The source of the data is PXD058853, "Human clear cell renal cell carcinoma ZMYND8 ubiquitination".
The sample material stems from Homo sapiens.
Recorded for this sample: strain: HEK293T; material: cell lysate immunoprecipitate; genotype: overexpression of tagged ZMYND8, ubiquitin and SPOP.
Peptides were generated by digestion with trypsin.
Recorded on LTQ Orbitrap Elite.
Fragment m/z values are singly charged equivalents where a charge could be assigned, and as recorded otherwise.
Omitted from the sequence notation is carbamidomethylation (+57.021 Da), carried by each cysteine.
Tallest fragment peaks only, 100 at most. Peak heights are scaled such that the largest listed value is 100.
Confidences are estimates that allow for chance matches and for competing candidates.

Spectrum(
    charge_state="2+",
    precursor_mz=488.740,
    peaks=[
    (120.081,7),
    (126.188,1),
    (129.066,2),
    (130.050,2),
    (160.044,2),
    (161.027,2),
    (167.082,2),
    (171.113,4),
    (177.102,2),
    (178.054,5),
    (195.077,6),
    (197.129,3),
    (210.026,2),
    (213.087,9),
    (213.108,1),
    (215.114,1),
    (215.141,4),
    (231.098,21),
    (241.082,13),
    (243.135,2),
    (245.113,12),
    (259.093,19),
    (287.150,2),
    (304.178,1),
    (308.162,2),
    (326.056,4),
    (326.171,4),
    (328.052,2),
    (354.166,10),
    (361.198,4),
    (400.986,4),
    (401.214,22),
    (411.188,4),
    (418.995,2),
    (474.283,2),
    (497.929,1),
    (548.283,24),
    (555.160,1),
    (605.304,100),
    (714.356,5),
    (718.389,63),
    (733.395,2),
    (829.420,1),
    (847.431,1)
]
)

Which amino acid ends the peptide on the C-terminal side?
Glutamate [E].

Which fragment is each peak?
245.11 y(2); 401.21 y(3); 548.28 y(4); 605.30 y(5); 718.39 y(6); 847.43 y(7); 259.09 b(2); 829.42 b(7); 130.05 y(1)-H2O; 241.08 b(2)-H2O; 354.17 b(3)-H2O; 411.19 b(4)-H2O; 714.36 b(6)-H2O; 231.10 a(2); 171.11 int. LG; 215.14 int. EL-CO; 243.14 int. EL; 304.18 int. FR; 361.20 int. GFR; 474.28 int. LGFR; 120.08 immonium F

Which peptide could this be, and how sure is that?
EELGFRPE, probability 99%

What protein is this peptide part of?
Poly [ADP-ribose] polymerase 1 (PARP1, P09874), residues 168 to 175.